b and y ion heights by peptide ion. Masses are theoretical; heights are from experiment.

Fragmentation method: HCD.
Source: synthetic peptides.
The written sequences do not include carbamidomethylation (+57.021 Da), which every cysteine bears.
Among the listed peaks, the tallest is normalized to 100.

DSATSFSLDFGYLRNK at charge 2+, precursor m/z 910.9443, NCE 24
147.113	30	y1
261.156	11	y2
274.103	11	b3
375.151	16	b4
417.257	18	y3
609.251	11	b6
696.284	12	b7
723.872	31	y12++
750.426	39	y6
774.396	36	y13++
809.915	16	y14++
853.431	100	y15++
897.494	89	y7
924.395	32	b9
1012.521	35	y8
1125.605	22	y9
1212.637	48	y10
1359.706	17	y11
1446.738	32	y12

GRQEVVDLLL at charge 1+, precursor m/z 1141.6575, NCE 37
214.130	14	b2
342.188	6	b3
471.231	22	b4
570.299	12	b5
669.368	10	b6
784.395	100	b7

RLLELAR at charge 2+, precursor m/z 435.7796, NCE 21
175.119	86	y1
270.192	8	b2
359.240	76	y3
383.277	7	b3
512.319	81	b4
601.367	23	y5
625.403	31	b5
696.440	100	b6
714.451	51	y6

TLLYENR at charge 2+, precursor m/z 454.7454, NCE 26
175.119	3	y1
215.139	50	b2
289.162	6	y2
291.138	1	y4++
328.223	6	b3
347.680	7	y5++
404.222	2	y6++
418.204	14	y3
581.268	49	y4
694.352	100	y5
807.436	3	y6

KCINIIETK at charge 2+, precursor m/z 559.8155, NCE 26
147.113	15	y1
248.160	71	y2
289.133	11	b2
371.718	1	b6++
377.203	16	y3
402.217	5	b3
436.239	1	b7++
486.763	2	b8++
490.287	13	y4
495.768	8	y8++
516.260	2	b4
603.371	4	y5
629.344	17	b5
717.414	24	y6
742.428	16	b6
830.498	41	y7
871.471	50	b7
972.518	14	b8
990.529	100	y8

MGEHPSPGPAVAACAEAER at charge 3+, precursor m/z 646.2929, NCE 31
175.119	19	y1
189.069	1	b2
304.162	5	y2
318.112	1	b3
368.158	15	y6++
368.658	7	b7++
375.199	23	y3
397.169	4	b8++
403.677	5	y7++
439.195	3	y8++
445.695	24	b9++
455.171	17	b4
481.213	75	b10++
488.729	2	y9++
504.241	31	y4
530.748	32	b11++
566.266	17	b12++
572.774	2	y11++
575.278	58	y5
601.785	1	b13++
639.255	16	b6
735.309	90	y6
736.308	31	b7
793.330	50	b8
806.346	100	y7
877.383	99	y8
961.420	92	b10
976.452	23	y9
1047.489	8	y10
1060.488	17	b11
1131.525	9	b12
1202.562	6	b13

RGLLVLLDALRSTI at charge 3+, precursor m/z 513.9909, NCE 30
132.102	11	y1
233.150	2	y2
270.187	3	b5++
320.182	1	y3
326.729	6	b6++
330.706	1	y6++
383.271	3	b7++
388.219	1	y7++
440.298	26	b4
440.784	1	b8++
444.761	2	y8++
476.283	17	y4
539.366	100	b5
589.367	28	y5
610.896	8	b11++
652.450	94	b6
660.404	37	y6
663.921	4	y12++
692.432	1	y13++
704.935	12	b13++
765.535	6	b7
775.431	80	y7
880.561	8	b8
888.515	22	y8
951.599	3	b9
1001.599	3	y9

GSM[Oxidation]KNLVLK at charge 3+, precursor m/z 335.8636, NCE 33
145.061	10	b2
147.113	100	y1
180.136	1	y3++
260.197	74	y2
267.621	1	b5++
292.096	5	b3
357.747	2	y6++
359.265	24	y3
420.191	6	b4
431.265	1	y7++
472.349	7	y4
534.234	12	b5
586.392	5	y5
647.318	4	b6
714.487	2	y6

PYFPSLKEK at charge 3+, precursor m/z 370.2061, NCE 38
147.113	31	y1
261.123	100	b2
276.155	38	y2
351.213	21	y6++
404.250	40	y3
408.192	44	b3
517.334	18	y4
604.366	39	y5
701.419	31	y6

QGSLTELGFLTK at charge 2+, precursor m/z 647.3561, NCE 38
147.113	43	y1
186.087	33	b2
248.160	100	y2
273.119	27	b3
361.245	53	y3
386.203	1	b4
508.313	22	y4
565.334	69	y5
678.419	56	y6
786.399	1	b8
807.461	41	y7
908.509	53	y8
1021.593	9	y9
1108.625	8	y10
1147.599	2	b11
1165.646	8	y11

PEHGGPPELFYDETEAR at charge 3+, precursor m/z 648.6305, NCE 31
175.119	16	y1
227.103	15	b2
246.156	14	y2
288.132	13	b6++
336.659	12	b7++
364.162	7	b3
375.199	7	y3
401.180	48	b8++
442.193	7	y7++
457.722	75	b9++
476.246	22	y4
478.204	13	b5
531.256	14	b10++
575.257	15	b6
605.289	38	y5
670.301	5	b12++
720.316	100	y6
801.353	60	b8
883.379	98	y7
885.386	6	b16++
914.437	59	b9
1030.448	36	y8
1061.505	19	b10
1143.532	7	y9

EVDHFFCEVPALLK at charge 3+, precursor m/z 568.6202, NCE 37
147.113	26	y1
229.118	4	b2
260.197	28	y2
271.189	18	y5++
373.281	22	y3
444.318	18	y4
481.204	10	b4
541.371	100	y5
628.273	17	b5
640.439	6	y6
769.482	5	y7
775.341	15	b6
929.512	5	y8
935.372	6	b7
1064.414	14	b8